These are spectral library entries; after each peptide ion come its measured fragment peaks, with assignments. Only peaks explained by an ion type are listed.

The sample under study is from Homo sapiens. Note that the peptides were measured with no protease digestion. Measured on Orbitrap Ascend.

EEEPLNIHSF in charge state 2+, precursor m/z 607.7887
```text
(110.071 0.09) imm H,
(120.081 0.49) imm F,
(166.086 0.43) y_1,
(231.098 0.11) a_2,
(235.108 0.14) y_2-H2O,
(241.082 0.19) b_2-H2O,
(253.119 0.06) y_2,
(259.093 0.11) b_2,
(325.188 0.10) internal-PLN,
(365.192 0.06) internal-NIH,
(370.125 0.06) b_3-H2O,
(372.167 0.05) y_3-H2O,
(390.178 0.13) y_3,
(405.219 0.04) y_7-H2O 2+,
(617.306 0.18) y_5,
(730.393 0.07) y_6,
(809.432 0.06) y_7-H2O,
(827.439 1.00) y_7,
(956.493 0.06) y_8
```
Estimated confidence: 99%

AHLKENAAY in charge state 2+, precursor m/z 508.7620
```text
(110.071 0.11) imm H,
(136.076 0.26) imm Y,
(158.093 0.06) internal-NA-CO,
(181.108 0.10) a_2,
(182.081 0.43) y_1,
(186.088 0.04) internal-NA,
(209.104 0.79) b_2,
(242.186 0.02) internal-LK,
(253.118 0.18) y_2,
(322.188 0.25) b_3,
(338.675 0.03) b_6-NH3 2+,
(373.701 0.12) b_7-H2O 2+,
(374.193 0.16) b_7-NH3 2+,
(386.169 0.03) internal-ENAA,
(409.220 0.07) b_8-H2O 2+,
(443.224 0.03) internal-KENA,
(561.315 0.03) b_5-H2O,
(579.326 0.04) b_5,
(693.370 0.11) b_6,
(695.335 0.17) y_6,
(736.411 0.24) a_7,
(747.384 0.05) b_7-NH3,
(764.406 0.76) b_7,
(790.410 0.65) y_7-H2O,
(807.446 0.77) a_8,
(808.421 0.54) y_7,
(818.424 0.38) b_8-NH3,
(835.442 1.00) b_8,
(945.481 0.29) y_8
```
Estimated confidence: 99%

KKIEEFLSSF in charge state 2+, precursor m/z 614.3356
```text
(120.081 1.00) imm F,
(166.086 0.51) y_1,
(235.108 0.09) y_2-H2O,
(253.119 0.62) y_2,
(257.198 0.04) b_2,
(340.151 0.08) y_3,
(406.161 0.04) internal-EEF,
(435.225 0.16) y_4-H2O,
(479.274 0.06) b_8-H2O 2+,
(488.280 0.05) b_8 2+,
(499.325 0.05) b_4,
(519.246 0.05) internal-IEEF,
(522.788 0.07) b_9-H2O 2+,
(531.794 0.07) b_9 2+,
(628.368 0.09) b_5,
(775.436 0.21) b_6,
(860.524 0.15) a_7,
(870.507 0.07) b_7-H2O,
(871.497 0.07) b_7-NH3,
(888.522 0.68) b_7,
(957.546 0.17) b_8-H2O,
(975.555 0.71) b_8,
(1044.575 0.14) b_9-H2O,
(1062.582 0.32) b_9,
(1227.665 0.76) p
```
Estimated confidence: 99%

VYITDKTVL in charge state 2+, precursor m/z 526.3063
```text
(132.102 0.06) y_1,
(136.076 0.66) imm Y,
(173.129 0.04) internal-TV-CO,
(201.124 0.02) internal-TV,
(217.084 0.02) internal-TD,
(231.170 0.03) y_2,
(235.144 1.00) a_2,
(244.129 0.08) internal-DK,
(263.139 0.35) b_2,
(327.166 0.02) internal-TDK-H2O,
(345.177 0.08) internal-TDK,
(376.223 0.03) b_3,
(395.239 0.03) y_7 2+,
(446.224 0.05) internal-TDKT,
(458.260 0.08) internal-ITDK,
(460.314 0.03) y_4,
(517.299 0.02) p-H2O 2+,
(575.339 0.12) y_5,
(658.376 0.25) y_6-H2O,
(676.388 0.39) y_6,
(771.463 0.11) y_7-H2O,
(789.473 0.52) y_7,
(803.431 0.12) b_7-H2O,
(821.443 0.17) b_7,
(902.497 0.03) b_8-H2O,
(952.535 0.16) y_8
```
Estimated confidence: 99%